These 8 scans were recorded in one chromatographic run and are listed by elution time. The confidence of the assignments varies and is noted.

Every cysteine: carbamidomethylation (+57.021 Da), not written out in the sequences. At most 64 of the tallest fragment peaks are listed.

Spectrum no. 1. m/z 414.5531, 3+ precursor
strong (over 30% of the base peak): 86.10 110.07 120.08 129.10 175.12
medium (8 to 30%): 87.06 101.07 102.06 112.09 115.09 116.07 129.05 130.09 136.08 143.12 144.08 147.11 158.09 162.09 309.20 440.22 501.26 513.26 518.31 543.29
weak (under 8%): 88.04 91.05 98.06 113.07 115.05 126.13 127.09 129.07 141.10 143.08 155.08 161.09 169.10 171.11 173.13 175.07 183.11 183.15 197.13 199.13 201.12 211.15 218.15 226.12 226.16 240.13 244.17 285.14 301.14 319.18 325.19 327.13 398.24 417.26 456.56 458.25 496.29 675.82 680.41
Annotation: none made
Possible identities: no confident match

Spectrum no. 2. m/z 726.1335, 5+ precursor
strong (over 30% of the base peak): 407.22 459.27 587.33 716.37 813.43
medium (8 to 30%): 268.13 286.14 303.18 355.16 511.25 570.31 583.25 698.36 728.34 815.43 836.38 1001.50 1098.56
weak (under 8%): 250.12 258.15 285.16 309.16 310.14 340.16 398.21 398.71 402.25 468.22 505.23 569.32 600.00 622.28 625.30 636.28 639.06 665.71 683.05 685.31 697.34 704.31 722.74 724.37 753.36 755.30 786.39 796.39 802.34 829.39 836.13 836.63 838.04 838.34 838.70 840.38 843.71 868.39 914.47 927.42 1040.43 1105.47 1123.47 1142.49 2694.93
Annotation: [(303.18, "y2"), (402.25, "y3"), (459.27, "y4"), (587.33, "y5"), (716.37, "y6"), (813.43, "y7"), (407.22, "y7²⁺"), (914.47, "y8"), (1001.50, "y9"), (1098.56, "y10"), (829.39, "y23³⁺"), (286.14, "b3"), (511.25, "b5"), (625.30, "b6"), (753.36, "b7"), (1040.43, "b10"), (843.71, "b24³⁺"), (698.36, "y6-H2O"), (796.39, "y7-NH3"), (398.21, "y7-H2O²⁺"), (268.13, "b3-H2O"), (1123.47, "b11-H2O"), (258.15, "a3"), (722.74, "precursor-NH3⁵⁺"), (340.16, "int(PQN)"), (355.16, "int(PEQ)"), (468.22, "int(PQNQ)"), (583.25, "int(PQNQD)")]
Possible identities:
#1 SPTPQNQDGDTMVEKGSDHSSDKSPSTPEQGVQR (90%)
Chemical formula: C145H232N46O61S
Share of listed intensity explained: 73%

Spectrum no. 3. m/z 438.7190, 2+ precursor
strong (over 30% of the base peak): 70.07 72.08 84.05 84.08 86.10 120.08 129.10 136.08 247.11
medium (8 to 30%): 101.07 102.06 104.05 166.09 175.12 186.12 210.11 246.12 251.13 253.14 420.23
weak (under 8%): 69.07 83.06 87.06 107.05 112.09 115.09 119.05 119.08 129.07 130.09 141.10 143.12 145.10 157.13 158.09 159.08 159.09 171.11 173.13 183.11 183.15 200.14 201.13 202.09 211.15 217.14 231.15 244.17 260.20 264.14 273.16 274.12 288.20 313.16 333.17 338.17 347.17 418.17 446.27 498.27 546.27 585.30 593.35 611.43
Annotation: [(166.09, "y1"), (313.16, "y2"), (498.27, "y4"), (585.30, "y5"), (274.12, "b2-H2O"), (418.17, "b4-H2O"), (546.27, "b5-H2O"), (347.17, "b6-H2O²⁺"), (101.07, "a1"), (264.14, "a2"), (273.16, "int(SGK)"), (420.23, "int(SGKF)"), (84.05, "Q-NH3 immonium"), (84.08, "K-NH3 immonium"), (120.08, "F immonium"), (136.08, "Y immonium")]
Possible identities:
#1 QYSGKFF (55%)
#2 another sequence or form (45%)

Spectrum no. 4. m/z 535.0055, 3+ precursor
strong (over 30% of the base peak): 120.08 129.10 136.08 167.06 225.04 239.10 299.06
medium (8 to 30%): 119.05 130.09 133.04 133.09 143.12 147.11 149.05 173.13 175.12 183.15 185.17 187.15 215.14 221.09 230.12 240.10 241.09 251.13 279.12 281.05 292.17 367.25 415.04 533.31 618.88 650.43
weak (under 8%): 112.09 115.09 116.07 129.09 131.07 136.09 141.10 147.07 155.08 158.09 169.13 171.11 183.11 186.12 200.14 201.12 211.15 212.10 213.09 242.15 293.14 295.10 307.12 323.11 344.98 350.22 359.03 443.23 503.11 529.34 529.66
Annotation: none made
Possible identities: unidentified

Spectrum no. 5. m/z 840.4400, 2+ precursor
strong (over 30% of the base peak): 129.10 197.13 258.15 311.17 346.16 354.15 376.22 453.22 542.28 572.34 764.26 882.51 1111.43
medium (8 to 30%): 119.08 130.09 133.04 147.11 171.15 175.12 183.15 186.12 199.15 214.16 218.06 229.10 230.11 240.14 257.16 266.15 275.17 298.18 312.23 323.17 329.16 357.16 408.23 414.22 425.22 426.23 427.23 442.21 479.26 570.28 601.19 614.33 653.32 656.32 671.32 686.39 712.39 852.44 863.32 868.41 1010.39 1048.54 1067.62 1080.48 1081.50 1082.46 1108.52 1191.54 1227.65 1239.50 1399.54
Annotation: none made
Possible identities: not identified

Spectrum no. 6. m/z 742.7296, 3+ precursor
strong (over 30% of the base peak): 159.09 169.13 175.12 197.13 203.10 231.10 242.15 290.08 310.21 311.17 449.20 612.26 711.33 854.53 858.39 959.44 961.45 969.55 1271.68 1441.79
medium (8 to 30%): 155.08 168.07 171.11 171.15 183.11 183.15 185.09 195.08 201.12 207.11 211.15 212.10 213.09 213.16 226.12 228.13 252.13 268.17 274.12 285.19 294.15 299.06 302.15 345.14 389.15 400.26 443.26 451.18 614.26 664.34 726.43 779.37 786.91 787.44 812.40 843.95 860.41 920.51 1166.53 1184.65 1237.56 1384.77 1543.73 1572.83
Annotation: none made
Possible identities: no confident match

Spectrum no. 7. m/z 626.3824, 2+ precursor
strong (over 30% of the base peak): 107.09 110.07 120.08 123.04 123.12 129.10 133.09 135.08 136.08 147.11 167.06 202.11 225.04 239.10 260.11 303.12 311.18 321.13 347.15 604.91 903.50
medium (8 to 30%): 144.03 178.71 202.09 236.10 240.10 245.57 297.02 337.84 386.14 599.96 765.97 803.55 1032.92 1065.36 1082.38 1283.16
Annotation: none made
Possible identities: none found

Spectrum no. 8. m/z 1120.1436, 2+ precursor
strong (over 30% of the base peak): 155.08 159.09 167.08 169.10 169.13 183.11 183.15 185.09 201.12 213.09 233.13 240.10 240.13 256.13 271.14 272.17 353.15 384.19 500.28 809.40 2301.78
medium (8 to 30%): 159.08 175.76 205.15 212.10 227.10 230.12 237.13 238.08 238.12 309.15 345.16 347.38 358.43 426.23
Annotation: none made
Possible identities: no confident match

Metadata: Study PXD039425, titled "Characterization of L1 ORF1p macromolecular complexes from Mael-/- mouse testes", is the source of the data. Species: Mus musculus. Sample conditions: strain: C57BL/6; material: testis extract; genotype: Mael knockout; time: 3 months of age; treatment: anti-ORF1p immunoprecipitation; rnase treatment: none. The digestion used trypsin. Instrument: Q Exactive; fragmentation: HCD.